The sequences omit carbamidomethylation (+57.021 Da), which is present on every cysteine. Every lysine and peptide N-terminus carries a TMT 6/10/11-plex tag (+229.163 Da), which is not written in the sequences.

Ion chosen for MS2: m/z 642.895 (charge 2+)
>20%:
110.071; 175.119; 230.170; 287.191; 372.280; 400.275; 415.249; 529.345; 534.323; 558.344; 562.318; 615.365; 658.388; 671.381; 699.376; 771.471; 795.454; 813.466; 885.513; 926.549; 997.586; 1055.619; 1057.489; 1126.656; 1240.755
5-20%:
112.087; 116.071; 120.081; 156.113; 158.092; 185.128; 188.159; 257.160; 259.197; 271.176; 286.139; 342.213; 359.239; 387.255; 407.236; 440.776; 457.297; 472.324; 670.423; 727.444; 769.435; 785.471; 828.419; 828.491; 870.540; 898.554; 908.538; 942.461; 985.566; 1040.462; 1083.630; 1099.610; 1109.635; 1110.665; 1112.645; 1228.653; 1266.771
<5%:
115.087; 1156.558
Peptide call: GLGTGPTIALR
Match probability: 99%
Modifications: only the fixed ones
Cleavages seen: 9 of 10
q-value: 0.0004
Precursor neutral mass: 1283.775 Da
Order not fixed by the main ion series: P6-T7
Fragment assignments:
112.087  Imm-R-NH3
158.092  y1-NH3
175.119  y1
185.128  IA internal
230.170  cleaved tag
259.197  a1
271.176  y2-NH3
287.191  b1
342.213  y3-NH3
359.239  y3
372.280  a2
400.275  b2
457.297  b3
472.324  y4
558.344  b4
615.365  b5
670.423  y6
727.444  y7
785.471  a7
795.454  b7-H2O
813.466  b7
828.491  y8
885.513  y9
898.554  a8
908.538  b8-H2O
926.549  b8
997.586  b9
1110.665  b10

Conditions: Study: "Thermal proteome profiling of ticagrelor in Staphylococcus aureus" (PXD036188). In terms of species, the sample is from Staphylococcus aureus. Sample details: tmt mix: ticagrelor doses and temperatures (2D thermal proteome profiling). Protease used: trypsin. MS instrument: Q Exactive.